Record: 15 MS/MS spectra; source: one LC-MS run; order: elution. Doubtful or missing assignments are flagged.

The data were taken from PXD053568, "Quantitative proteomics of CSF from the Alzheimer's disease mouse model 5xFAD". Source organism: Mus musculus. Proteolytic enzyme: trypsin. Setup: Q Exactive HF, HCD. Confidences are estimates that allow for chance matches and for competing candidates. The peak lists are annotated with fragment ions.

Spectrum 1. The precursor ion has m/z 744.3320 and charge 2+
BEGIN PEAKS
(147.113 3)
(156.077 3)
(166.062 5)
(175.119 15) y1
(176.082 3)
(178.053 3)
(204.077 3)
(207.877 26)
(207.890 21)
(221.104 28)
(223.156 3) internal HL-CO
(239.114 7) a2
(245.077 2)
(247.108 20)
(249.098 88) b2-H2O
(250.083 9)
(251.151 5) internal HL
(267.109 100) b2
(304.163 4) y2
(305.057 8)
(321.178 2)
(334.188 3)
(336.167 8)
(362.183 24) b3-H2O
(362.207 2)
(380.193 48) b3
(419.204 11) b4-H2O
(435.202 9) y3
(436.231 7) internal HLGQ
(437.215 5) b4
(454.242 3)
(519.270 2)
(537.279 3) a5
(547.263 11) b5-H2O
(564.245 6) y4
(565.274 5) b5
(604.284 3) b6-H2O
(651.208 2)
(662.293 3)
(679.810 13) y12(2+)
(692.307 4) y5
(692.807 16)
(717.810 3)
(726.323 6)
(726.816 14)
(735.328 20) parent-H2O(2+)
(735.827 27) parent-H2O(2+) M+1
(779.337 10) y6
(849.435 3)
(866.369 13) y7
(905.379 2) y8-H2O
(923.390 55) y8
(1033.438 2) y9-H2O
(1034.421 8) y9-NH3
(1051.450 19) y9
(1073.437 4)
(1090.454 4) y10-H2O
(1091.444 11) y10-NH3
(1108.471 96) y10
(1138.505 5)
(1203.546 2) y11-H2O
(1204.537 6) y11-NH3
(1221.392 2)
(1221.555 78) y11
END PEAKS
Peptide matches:
- EHLGQGSSQEMER | 75%

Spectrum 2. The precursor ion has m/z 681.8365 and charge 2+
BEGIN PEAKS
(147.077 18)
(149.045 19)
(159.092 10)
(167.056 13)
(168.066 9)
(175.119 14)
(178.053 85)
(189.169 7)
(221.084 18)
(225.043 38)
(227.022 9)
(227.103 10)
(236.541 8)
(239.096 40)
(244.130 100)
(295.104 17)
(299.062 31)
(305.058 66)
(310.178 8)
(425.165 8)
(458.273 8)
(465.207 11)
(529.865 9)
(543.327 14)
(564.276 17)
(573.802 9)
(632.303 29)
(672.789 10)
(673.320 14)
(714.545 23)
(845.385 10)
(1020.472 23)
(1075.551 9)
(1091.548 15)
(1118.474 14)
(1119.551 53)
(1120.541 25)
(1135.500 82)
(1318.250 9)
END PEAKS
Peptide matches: not identified

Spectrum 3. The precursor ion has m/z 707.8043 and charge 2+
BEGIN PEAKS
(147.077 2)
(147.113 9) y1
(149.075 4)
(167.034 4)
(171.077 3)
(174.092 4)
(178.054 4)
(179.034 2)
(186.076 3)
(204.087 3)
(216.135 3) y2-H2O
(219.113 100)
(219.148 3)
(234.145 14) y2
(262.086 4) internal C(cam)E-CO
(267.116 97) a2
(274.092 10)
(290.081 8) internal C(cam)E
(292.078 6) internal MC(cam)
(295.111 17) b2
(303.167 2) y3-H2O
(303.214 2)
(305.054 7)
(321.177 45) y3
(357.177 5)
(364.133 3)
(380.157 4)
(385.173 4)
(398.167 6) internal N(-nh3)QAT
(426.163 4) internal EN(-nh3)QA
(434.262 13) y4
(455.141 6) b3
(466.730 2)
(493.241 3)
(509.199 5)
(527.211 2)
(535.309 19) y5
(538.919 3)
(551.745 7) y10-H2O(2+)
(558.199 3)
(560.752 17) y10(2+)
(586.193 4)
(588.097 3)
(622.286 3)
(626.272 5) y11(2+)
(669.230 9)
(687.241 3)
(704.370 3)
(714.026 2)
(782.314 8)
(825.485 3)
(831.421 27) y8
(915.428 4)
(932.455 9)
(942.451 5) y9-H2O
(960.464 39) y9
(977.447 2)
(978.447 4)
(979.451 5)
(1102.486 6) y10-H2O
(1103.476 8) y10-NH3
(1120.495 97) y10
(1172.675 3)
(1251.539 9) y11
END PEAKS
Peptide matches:
- YMC(cam)EN(-nh3)QATISSK | 45%
- YMC(cam)ENQ(-nh3)ATISSK | 25%
These differ only in where the modification sits.

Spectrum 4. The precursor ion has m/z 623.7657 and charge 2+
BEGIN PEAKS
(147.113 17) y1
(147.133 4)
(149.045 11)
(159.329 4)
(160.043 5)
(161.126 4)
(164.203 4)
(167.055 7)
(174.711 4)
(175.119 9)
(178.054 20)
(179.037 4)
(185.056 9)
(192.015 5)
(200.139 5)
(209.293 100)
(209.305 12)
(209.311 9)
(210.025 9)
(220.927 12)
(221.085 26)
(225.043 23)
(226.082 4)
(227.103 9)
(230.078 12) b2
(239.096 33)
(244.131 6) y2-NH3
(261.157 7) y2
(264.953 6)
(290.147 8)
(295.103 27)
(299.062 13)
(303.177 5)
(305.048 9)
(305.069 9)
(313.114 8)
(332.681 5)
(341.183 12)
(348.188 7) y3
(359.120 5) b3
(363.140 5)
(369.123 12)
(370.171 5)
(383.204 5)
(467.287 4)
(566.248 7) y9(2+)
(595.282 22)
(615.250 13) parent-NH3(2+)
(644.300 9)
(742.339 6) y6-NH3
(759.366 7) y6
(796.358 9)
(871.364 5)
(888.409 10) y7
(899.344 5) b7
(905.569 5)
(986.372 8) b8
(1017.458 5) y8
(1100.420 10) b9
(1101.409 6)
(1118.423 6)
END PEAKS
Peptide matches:
- DNEEFLESNK and a sodium ion in place of a proton (+21.982 Da), position not fixed by the fragments | 90%
Source protein: Ceruloplasmin (Cp, Q61147)
Taxon: Mus musculus

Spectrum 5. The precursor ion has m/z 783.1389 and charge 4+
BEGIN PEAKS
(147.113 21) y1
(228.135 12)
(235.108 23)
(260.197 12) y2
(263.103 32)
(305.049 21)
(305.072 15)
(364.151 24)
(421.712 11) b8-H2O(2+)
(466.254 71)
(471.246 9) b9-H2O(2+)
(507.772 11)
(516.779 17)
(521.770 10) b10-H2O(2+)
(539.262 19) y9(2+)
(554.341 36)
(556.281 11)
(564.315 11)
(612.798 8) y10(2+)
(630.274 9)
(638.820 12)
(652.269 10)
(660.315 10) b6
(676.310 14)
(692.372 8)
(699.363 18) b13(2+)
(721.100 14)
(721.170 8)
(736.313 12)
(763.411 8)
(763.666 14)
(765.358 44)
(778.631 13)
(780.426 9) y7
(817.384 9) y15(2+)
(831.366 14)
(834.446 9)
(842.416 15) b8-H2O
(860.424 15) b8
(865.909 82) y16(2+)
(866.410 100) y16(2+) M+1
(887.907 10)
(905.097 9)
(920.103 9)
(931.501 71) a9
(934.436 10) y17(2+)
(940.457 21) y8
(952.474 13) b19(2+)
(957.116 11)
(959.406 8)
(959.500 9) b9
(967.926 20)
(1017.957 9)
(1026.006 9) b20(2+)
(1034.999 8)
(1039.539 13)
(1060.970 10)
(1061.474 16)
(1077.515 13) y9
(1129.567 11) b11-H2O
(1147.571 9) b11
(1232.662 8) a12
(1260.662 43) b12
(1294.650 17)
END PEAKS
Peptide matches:
- RPAYGDVTVTSLHPGGSAHFHC(cam)ATGYQLK isolated at M+2 | 90%
Share of listed intensity explained: 48%
Source protein: Seizure protein 6 (Sez6, Q7TSK2)
Taxon: Mus musculus

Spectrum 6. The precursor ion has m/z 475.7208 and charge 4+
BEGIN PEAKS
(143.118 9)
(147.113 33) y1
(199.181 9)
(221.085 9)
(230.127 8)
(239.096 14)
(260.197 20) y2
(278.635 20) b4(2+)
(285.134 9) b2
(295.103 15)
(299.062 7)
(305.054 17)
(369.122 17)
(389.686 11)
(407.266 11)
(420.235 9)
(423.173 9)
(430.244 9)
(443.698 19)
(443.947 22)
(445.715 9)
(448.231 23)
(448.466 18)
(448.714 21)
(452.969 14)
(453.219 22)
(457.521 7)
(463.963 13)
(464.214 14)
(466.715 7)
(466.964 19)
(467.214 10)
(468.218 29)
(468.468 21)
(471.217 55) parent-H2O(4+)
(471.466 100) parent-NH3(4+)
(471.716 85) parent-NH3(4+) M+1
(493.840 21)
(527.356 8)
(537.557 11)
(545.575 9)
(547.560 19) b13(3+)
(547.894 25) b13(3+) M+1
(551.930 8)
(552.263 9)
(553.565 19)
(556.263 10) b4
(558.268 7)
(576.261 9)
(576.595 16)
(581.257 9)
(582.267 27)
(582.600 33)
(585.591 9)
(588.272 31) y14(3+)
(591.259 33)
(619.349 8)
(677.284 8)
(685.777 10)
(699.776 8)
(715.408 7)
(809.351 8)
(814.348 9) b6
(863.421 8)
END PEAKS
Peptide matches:
- HFRDEELSC(cam)SVLELK, carrying a calcium ion in place of two protons (+37.947 Da) at an undetermined site | 90%

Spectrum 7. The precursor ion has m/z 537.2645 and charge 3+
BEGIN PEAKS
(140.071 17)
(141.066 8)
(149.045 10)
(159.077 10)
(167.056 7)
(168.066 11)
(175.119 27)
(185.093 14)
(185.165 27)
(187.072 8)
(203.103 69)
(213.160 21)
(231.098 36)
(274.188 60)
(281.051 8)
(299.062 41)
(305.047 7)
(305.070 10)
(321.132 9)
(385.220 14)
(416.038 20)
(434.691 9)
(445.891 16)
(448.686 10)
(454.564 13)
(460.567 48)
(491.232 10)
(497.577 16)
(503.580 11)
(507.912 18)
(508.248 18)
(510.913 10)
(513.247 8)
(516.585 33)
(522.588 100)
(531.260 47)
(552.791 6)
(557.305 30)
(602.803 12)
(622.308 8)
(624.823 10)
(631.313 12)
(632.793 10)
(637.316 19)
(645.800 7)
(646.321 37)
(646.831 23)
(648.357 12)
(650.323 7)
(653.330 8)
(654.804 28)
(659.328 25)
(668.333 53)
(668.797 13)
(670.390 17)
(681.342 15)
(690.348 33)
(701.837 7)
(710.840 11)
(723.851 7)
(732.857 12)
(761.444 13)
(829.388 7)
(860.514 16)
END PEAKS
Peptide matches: no confident match

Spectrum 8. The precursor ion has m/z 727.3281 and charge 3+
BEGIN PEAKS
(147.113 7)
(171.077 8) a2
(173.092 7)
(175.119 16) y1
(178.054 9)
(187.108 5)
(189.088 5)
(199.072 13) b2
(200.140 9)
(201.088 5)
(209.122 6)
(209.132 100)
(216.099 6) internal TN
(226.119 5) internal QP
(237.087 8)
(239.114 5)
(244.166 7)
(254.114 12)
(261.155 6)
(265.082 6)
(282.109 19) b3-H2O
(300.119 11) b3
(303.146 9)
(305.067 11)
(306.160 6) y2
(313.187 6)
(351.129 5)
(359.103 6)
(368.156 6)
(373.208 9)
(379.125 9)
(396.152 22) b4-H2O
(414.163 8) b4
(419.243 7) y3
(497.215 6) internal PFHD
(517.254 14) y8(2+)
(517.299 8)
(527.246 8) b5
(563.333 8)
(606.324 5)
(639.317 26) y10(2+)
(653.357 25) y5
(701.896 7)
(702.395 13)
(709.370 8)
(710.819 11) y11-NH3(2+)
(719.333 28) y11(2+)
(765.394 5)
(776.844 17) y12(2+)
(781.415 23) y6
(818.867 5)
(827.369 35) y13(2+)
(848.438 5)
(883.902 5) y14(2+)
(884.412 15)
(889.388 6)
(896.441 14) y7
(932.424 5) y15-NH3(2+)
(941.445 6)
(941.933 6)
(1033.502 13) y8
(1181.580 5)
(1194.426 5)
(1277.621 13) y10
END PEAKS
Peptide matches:
- SQ(-nh3)TNLTDC(cam)PFHDQPHLMR | 35%
- SQTN(-nh3)LTDC(cam)PFHDQPHLMR | 30%
These differ only in where the modification sits.

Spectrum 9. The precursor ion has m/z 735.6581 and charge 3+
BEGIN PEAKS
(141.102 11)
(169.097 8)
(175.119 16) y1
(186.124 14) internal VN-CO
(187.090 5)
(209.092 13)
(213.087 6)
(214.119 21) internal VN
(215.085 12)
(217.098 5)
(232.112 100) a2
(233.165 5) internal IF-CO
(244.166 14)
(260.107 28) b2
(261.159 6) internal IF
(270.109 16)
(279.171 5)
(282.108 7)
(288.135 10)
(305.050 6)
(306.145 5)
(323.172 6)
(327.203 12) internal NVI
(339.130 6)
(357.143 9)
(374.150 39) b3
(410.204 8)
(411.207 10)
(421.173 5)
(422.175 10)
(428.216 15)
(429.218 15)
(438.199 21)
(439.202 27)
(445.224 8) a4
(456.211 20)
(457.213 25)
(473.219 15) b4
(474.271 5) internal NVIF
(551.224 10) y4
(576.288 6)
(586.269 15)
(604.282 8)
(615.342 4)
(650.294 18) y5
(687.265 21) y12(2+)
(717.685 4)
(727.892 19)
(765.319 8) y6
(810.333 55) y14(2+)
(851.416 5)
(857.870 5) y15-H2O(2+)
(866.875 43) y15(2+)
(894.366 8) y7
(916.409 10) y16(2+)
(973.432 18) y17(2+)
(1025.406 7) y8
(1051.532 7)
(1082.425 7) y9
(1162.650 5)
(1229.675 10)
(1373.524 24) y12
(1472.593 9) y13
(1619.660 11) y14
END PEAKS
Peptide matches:
- C(cam)VNVIFVGD(-h2o)HGMEDVTC(cam)DR | 85%
Share of listed intensity explained: 58%
Source protein: Autotaxin (Enpp2, Q9R1E6)
Taxon: Mus musculus

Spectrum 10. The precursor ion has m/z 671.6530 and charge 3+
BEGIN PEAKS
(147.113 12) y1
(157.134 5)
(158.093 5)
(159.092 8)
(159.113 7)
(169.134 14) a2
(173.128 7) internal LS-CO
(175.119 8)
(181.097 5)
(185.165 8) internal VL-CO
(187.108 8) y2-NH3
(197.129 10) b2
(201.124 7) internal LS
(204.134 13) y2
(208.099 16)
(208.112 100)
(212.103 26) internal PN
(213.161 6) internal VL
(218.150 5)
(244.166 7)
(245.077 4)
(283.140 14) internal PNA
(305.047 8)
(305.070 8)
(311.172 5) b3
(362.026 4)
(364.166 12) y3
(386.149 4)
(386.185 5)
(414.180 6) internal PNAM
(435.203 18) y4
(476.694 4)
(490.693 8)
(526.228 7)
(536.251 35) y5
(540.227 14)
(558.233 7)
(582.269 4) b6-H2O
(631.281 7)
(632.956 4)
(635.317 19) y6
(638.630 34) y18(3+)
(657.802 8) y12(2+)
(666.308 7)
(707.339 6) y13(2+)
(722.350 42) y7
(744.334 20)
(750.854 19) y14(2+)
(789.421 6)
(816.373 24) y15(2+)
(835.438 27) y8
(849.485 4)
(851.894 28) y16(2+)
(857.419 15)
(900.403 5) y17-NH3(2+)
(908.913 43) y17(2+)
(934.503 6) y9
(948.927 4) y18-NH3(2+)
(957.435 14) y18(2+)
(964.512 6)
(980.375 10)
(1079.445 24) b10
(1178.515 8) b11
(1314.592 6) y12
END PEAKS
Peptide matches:
- VPNAMSVNDEVLSVTAC(cam)GK + a sodium ion in place of a proton (+21.982 Da) (site open) | 90%
Source protein: Murinoglobulin-1 (Mug1, P28665)
Taxon: Mus musculus

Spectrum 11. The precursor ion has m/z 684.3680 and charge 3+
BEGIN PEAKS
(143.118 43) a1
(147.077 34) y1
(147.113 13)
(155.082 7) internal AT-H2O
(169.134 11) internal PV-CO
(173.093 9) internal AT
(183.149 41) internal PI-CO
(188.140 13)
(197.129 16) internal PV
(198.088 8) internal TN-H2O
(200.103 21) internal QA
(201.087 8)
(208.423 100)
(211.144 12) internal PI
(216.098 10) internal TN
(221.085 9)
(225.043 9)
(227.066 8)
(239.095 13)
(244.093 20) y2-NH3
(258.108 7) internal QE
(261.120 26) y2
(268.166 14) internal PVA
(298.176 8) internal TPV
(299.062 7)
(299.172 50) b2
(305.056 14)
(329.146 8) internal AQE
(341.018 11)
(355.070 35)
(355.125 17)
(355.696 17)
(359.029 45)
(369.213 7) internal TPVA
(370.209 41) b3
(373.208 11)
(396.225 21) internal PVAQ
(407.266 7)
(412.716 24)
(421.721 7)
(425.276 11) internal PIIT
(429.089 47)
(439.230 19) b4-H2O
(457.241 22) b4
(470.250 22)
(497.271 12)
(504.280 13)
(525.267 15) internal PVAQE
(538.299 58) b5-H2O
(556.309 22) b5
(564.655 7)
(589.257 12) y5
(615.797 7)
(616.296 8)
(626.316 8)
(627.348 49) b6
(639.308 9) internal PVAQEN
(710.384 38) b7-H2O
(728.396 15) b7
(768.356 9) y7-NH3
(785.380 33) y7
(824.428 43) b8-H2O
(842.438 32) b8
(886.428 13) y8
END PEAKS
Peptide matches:
- (cam)-IQASVATNPIITPVAQENQ | 75%

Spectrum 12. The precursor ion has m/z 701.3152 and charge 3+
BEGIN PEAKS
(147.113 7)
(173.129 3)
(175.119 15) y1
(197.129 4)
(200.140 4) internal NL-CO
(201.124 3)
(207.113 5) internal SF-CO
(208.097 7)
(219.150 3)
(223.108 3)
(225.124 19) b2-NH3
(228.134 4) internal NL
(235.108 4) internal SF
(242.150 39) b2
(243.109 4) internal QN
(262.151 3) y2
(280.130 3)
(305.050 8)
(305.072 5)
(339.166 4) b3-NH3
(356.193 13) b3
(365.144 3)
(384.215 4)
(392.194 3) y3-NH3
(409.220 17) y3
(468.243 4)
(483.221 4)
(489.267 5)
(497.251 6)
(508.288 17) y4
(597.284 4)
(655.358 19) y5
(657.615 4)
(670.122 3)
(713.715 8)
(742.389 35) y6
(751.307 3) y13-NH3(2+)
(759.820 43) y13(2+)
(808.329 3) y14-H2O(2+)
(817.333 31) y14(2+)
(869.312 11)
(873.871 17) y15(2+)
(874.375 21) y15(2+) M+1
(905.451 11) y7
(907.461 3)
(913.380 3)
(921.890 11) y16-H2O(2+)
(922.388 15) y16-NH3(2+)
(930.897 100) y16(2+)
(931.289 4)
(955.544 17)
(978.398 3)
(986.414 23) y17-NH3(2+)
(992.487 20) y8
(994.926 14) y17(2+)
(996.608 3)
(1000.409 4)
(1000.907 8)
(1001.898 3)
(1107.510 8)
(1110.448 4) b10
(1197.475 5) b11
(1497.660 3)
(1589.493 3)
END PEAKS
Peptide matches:
- LQNLDGTC(cam)ADSYSFVFSR + a sodium ion in place of a proton (+21.982 Da) (site open) | 90%
Source protein: Retinol-binding protein 4 (Rbp4, Q00724)
Taxon: Mus musculus

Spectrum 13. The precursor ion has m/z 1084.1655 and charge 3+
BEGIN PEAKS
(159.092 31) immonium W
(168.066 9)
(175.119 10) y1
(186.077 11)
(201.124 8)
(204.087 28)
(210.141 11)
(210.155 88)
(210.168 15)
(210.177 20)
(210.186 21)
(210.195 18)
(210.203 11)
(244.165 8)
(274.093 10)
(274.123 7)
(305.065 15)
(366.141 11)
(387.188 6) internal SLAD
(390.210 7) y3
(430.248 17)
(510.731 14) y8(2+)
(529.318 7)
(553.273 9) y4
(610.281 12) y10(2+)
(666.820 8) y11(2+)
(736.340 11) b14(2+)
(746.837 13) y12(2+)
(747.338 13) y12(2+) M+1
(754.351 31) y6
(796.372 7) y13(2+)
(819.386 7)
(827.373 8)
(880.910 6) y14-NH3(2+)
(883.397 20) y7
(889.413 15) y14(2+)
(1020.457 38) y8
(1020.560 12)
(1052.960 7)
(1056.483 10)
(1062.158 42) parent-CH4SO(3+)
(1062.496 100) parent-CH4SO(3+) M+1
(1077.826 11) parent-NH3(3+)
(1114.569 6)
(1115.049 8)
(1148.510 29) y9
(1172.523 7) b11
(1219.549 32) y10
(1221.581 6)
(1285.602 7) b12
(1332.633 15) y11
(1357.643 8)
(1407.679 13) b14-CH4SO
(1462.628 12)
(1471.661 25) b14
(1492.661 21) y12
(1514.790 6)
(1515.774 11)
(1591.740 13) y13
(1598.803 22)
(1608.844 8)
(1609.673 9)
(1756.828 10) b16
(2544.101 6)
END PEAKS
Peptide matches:
- RNGM(ox)AGYYGVSLADWVC(cam)LAQHESNYNTR isolated at M+2 | 99%
Share of listed intensity explained: 56%
Source protein: Lysozyme C-2 (Lyz2, P08905)
Taxon: Mus musculus

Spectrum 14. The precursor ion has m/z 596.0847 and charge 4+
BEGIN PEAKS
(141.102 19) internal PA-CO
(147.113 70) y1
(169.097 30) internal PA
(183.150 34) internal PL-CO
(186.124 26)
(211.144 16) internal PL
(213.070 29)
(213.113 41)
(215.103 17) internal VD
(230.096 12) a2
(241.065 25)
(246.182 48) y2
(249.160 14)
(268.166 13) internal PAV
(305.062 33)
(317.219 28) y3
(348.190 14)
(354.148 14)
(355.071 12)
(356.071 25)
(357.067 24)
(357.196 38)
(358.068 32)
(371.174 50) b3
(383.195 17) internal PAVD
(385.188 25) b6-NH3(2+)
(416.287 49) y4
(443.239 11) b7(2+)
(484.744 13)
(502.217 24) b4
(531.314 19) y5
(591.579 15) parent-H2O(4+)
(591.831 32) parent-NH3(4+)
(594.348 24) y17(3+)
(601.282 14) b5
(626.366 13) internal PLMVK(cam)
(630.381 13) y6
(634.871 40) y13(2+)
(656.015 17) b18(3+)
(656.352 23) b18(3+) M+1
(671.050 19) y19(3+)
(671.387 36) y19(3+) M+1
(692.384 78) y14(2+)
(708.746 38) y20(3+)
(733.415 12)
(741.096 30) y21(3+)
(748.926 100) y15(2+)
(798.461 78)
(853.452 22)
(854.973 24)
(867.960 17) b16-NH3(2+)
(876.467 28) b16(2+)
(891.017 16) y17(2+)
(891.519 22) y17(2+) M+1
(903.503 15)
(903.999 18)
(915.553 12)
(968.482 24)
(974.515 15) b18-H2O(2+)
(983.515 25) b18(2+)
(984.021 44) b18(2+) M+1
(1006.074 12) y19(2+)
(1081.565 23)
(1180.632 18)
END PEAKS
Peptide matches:
- C(cam)PLMVK(cam)VLDAVRGSPAVDVAVK | 75%

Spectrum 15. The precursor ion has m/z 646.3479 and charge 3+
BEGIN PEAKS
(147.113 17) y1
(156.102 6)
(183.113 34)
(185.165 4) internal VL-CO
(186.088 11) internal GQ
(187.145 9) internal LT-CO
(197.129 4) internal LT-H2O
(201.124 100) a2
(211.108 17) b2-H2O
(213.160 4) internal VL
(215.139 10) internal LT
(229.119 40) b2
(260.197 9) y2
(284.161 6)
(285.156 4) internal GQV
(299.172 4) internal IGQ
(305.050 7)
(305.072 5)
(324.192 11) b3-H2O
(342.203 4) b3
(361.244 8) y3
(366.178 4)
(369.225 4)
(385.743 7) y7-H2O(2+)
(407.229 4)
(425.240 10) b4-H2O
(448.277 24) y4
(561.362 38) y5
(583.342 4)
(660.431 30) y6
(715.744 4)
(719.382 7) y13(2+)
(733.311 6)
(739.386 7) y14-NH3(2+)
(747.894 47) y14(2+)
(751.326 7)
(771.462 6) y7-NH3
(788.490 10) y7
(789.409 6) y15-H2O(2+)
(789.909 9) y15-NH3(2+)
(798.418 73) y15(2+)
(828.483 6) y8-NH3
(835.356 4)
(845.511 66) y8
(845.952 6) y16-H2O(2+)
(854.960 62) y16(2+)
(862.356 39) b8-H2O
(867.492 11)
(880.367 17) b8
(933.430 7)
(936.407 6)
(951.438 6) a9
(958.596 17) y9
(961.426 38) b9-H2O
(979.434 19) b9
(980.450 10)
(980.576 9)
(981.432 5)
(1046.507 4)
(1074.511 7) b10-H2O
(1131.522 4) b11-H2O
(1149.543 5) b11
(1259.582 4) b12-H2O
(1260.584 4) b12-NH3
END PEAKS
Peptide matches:
- EVLTGNDEVIGQVLSTLK with a sodium ion in place of a proton (+21.982 Da); the site is not settled | 90%
Source protein: V-type proton ATPase subunit S1 (Atp6ap1, Q9R1Q9)
Taxon: Mus musculus